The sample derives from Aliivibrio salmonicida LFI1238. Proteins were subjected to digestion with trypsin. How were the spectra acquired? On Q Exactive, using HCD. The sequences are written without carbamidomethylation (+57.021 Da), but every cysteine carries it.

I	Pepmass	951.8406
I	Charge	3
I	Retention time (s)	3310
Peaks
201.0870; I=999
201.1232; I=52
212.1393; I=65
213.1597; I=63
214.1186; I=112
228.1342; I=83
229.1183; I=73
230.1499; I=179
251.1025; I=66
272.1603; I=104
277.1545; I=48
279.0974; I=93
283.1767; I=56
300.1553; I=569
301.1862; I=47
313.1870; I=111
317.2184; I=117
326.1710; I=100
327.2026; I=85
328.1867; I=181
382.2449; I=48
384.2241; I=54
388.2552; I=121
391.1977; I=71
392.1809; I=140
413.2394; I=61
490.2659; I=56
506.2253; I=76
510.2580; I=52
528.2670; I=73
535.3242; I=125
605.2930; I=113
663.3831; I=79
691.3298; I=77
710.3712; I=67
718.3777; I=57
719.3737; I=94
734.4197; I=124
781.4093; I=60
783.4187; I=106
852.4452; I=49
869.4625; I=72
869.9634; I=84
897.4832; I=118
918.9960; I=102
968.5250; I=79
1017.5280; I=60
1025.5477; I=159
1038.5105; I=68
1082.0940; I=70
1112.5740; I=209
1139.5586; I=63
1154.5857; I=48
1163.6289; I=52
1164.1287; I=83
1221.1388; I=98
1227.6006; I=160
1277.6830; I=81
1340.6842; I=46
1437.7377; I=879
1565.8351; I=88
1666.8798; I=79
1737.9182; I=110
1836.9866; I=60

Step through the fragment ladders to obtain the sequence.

For the precursor at m/z 951.8406 in charge state 3+, the neutral mass is 2852.500 Da.

y ladder (C-terminus first), start = water + proton (19.018):
y 317.2184: +298.2006 = an unassigned stretch
y 388.2552: +71.0368 = A
y 535.3242: +147.0690 = F
y 663.3831: +128.0589 = Q
y 734.4197: +71.0366 = A
y 897.4832: +163.0635 = Y
y 968.5250: +71.0418 = A
y 1025.5477: +57.0227 = G
y 1112.5740: +87.0263 = S
y 1227.6006: +115.0266 = D
y 1340.6842: +113.0836 = L/I
y 1437.7377: +97.0535 = P
y 1565.8351: +128.0974 = K
y 1666.8798: +101.0447 = T
y 1737.9182: +71.0384 = A
y 1836.9866: +99.0684 = V
Spacing between the final y ion and MH+: 1016.52 = an unassigned stretch

b ladder (N-terminus first), start = proton (1.007):
b2 201.0870: +200.0797 = a gap consistent with A + E
b3 300.1553: +99.0683 = V
b4 413.2394: +113.0841 = L/I
b5 528.2670: +115.0276 = D
b6 691.3298: +163.0628 = Y
b 1017.5280: +326.1982 = an unassigned stretch

So far the sequence reads [200.0797]VLDY[326.1982]VATKPLDSGAYAQFA[298.2006], with masses in place of the unread parts. Any L could be I.

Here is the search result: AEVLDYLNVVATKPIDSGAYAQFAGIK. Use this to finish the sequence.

The gap of 200.0797 is AE, calculated 200.080.
The gap of 326.1982 is LNV, calculated 326.195.
The gap of 298.2006 is GIK, calculated 298.200.
The whole peptide comes to 2852.496 Da, against 2852.500 measured.

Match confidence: 99%
Annotation: 201.0870 is b2, 1437.7377 is y14, 300.1553 is b3, 1112.5740 is y11, 328.1867 is internal VLD, 230.1499 is internal TK, 1227.6006 is y12, 1025.5477 is y10, 392.1809 is internal LDY, 535.3242 is y5, 734.4197 is y7, 388.2552 is y4, 897.4832 is y8, 317.2184 is y3, 605.2930 is y12-H2O++, 214.1186 is internal NV, 313.1870 is internal NVV, 1737.9182 is y17, 783.4187 is y15++, 272.1603 is a3, 918.9960 is y18++, 326.1710 is internal PID, 1221.1388 is y23++, 719.3737 is y14++, 279.0974 is internal DY, 1565.8351 is y15, 327.2026 is internal LNV, 869.9634 is y17++ iso1, 1164.1287 is y22++ iso1, 228.1342 is internal LN, 1277.6830 is y24++, 1666.8798 is y16, 968.5250 is y9, 663.3831 is y6, 691.3298 is b6, 506.2253 is internal DYLN, 528.2670 is b5, 229.1183 is internal EV, 869.4625 is y17++, 391.1977 is internal YLN, 1082.0940 is y21++, 710.3712 is y14-H2O++, 251.1025 is internal DY-CO, 212.1393 is internal TK-H2O, 213.1597 is internal VL, 413.2394 is b4, 1836.9866 is y18, 1017.5280 is b9, 490.2659 is internal YLNV, 283.1767 is internal ATK-H2O, 384.2241 is internal NVVA, 201.1232 is internal EV-CO, 1163.6289 is y22++, 510.2580 is b5-H2O, 277.1545 is internal YL, 301.1862 is internal ATK, 1340.6842 is y13